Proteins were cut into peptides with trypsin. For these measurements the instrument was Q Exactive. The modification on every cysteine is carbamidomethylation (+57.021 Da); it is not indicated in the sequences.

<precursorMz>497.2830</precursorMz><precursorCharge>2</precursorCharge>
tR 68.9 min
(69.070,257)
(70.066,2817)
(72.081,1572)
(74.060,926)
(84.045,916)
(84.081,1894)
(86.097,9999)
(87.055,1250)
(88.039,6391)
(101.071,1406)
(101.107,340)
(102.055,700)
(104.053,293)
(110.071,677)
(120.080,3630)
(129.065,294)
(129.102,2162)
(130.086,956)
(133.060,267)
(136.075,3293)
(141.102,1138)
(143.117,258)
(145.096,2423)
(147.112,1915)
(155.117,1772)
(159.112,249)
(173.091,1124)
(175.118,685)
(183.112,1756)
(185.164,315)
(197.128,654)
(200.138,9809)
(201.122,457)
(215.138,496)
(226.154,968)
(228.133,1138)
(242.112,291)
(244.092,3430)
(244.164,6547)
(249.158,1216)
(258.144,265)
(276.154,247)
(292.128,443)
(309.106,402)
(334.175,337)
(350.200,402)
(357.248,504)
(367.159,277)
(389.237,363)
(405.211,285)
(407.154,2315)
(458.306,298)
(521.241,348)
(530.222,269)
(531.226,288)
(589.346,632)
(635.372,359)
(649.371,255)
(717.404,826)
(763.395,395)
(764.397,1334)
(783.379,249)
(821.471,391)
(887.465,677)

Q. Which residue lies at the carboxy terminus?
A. K, lysine.

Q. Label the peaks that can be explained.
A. y1 +K = 147.112; y2 +E = 276.154; y3 +L = 389.237; y5 +FV = 635.372; y7 +SV = 821.471; b2 +TA = 173.091; y1-H2O = 129.102; y1-NH3 = 130.086; y2-H2O = 258.144; b3-H2O = 242.112; a1 = 74.060; a2 = 145.096; int(SVF) = 334.175; int(ASVF) = 405.211; imm V = 72.081; imm E-H2O = 84.045; imm K-NH3 = 84.081; imm L/I = 86.097; imm K = 101.107; imm E = 102.055; imm F = 120.080

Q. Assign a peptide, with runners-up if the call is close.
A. TASVFVLEK - very high, 99%

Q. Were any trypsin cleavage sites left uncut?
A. There are none.

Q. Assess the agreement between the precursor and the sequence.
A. Computed m/z 497.2844, giving -2.8 ppm error.

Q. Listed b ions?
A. b2.

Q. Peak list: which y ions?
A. y1, y2, y3, y5 and y7.